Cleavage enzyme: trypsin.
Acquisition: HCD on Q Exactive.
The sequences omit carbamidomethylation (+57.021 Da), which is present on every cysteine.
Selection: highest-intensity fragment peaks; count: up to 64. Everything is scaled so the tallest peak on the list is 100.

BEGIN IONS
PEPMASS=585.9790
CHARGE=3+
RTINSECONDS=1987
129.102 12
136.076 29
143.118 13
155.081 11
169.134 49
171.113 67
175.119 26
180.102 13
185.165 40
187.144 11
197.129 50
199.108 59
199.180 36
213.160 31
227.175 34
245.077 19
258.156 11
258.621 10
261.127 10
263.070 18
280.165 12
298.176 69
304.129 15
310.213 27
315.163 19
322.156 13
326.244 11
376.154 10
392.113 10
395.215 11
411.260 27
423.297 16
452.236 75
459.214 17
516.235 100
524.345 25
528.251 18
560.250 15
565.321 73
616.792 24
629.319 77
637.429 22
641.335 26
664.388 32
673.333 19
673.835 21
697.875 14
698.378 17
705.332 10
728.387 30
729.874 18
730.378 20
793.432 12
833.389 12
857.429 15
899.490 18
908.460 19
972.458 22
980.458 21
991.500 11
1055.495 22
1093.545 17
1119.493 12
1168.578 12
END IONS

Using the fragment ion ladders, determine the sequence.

At charge 3+, a precursor m/z of 585.9790 gives a neutral mass of 1754.915 Da.

From the C-terminus, the y series, with water plus one proton (19.018) as its origin:
y1 175.119: +156.101 = R
y2 322.156: +147.037 = M(+15.99)
y3 459.214: +137.058 = H
y4 516.235: +57.021 = G
y5 629.319: +113.084 = L/I
y6 728.387: +99.068 = V
y7 857.429: +129.042 = E
y8 972.458: +115.029 = D
y9 1119.493: +147.035 = M(+15.99)
MH+ minus the last y ion: 636.43 = an open gap

The b series goes from the N-terminus, and its starting value is a proton (1.007):
b2 199.108: +198.101 = a gap consistent with P + T
b3 298.176: +99.068 = V
b4 411.260: +113.084 = L/I
b5 524.345: +113.085 = L/I
b6 637.429: +113.084 = L/I
b8 899.490: +262.061 = a gap consistent with D + M(+15.99), or M + M

That gives (198.101 Da)VLLLM[+15.9949]DEVLGHM[+15.9949]R; these steps do not settle the rest. L is written for L/I.

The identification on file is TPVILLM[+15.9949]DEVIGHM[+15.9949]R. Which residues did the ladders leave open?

TP weighs 198.100, for the gap of 198.101.
Total: 1754.906 Da calculated, 1754.915 Da from the precursor.

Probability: 99%
Annotated peaks:
ion	m/z
y1	175.119
y2	322.156
y3	459.214
y4	516.235
y4^2+	258.621
y5	629.319
y5^2+	315.163
y6	728.387
y7	857.429
y8	972.458
y9	1119.493
y9^2+	560.250
y10^2+	616.792
y11^2+	673.333
y12^2+	729.874
b2	199.108
b3	298.176
b4	411.260
b5	524.345
b6	637.429
b8	899.490
y2-CH4SO	258.156
y3-CH4SO	395.215
y4-CH4SO	452.236
y5-CH4SO	565.321
y6-CH4SO	664.388
y7-CH4SO	793.432
y8-CH4SO	908.460
y9-CH4SO	1055.495
y9-CH4SO^2+	528.251
y10-CH4SO	1168.578
y11-CH4SO^2+	641.335
y12-CH4SO^2+	697.875
b3-H2O	280.165
a2	171.113
internal PV-CO	169.134
internal VI-CO	185.165
internal PV	197.129
internal IL-CO	199.180
internal VI	213.160
internal IL	227.175
internal DE	245.077
internal LM[+15.9949]	261.127
internal M[+15.9949]D	263.070
internal PVI	310.213
internal VIL	326.244
internal LM[+15.9949]D	376.154
internal M[+15.9949]DE	392.113
internal PVIL	423.297
y11^2+ isotope	673.835
y12-CH4SO^2+ isotope	698.378
y12^2+ isotope	730.378